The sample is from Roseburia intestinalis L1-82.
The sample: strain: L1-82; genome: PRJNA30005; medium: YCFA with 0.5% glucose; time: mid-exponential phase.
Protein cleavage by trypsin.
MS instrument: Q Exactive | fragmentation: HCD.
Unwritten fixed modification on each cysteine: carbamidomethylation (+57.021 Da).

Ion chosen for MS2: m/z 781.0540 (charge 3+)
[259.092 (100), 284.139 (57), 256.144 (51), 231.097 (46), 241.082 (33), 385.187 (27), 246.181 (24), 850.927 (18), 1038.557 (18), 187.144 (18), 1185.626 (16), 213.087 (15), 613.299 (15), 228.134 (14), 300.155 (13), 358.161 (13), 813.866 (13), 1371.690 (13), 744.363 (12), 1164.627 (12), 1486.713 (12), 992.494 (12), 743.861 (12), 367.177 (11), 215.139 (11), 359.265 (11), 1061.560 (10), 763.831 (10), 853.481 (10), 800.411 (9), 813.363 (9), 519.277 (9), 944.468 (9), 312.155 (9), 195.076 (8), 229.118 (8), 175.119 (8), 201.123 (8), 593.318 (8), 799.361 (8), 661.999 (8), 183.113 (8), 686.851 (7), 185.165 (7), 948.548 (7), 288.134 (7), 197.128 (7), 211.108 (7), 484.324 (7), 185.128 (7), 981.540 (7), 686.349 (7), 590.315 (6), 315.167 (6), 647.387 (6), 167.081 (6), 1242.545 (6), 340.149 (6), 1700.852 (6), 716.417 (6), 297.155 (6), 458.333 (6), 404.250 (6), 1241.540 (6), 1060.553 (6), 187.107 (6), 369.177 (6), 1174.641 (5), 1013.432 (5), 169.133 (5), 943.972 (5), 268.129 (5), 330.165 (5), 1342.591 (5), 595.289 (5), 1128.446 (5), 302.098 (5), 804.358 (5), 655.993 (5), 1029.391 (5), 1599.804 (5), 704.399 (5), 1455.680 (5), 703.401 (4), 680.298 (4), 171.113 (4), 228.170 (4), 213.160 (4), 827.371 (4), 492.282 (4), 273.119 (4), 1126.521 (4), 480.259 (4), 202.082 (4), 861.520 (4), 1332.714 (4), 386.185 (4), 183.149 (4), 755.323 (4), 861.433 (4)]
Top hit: EEVPWTLDGEFGGAHEEVIVK
Estimated probability: 0.99
Monoisotopic mass: 2340.1274 Da
Intensity explained: 70%
From protein: Diacylglycerol kinase (dagK, C7G5D9)
Location: 266-286
Protein's organism: Roseburia intestinalis
Identified fragments:
y2: 246.18
y3: 359.27
y4: 458.33
y6: 716.42
y7: 853.48
y9: 981.54
y10: 1038.56
y11: 1185.63
y11++: 593.32
y13: 1371.69
y13++: 686.35
y14: 1486.71
y14++: 743.86
y15: 1599.80
y15++: 800.41
y16: 1700.85
y16++: 850.93
y17++: 943.97
y18++: 992.49
y18+++: 662.00
b2: 259.09
b3: 358.16
b15++: 813.36
y2-H2O: 228.17
b2-H2O: 241.08
b3-H2O: 340.15
b12-H2O: 1342.59
b15-H2O++: 804.36
a2: 231.10
a3: 330.17
VP-CO internal: 169.13
VI-CO internal: 185.17
TL-CO internal: 187.14
VP internal: 197.13
EV-CO internal: 201.12
EV-H2O internal: 211.11
VI internal: 213.16
TL internal: 215.14
EV internal: 229.12
PW-CO internal: 256.14
PW internal: 284.14
WT internal: 288.13
DGE internal: 302.10
PWT-H2O internal: 367.18
PWT internal: 385.19
PWTLD internal: 613.30
y13++ isotope: 686.85
y14++ isotope: 744.36
b15++ isotope: 813.87
y17++ isotope: 944.47
Probably mixed in: AIDVSESTLYPVLR (2+, m/z 781.93): y1 175.12, b2 185.13, b3 300.16, y4 484.32, y5 647.39, y7 861.52, y8 948.55, y10 1164.63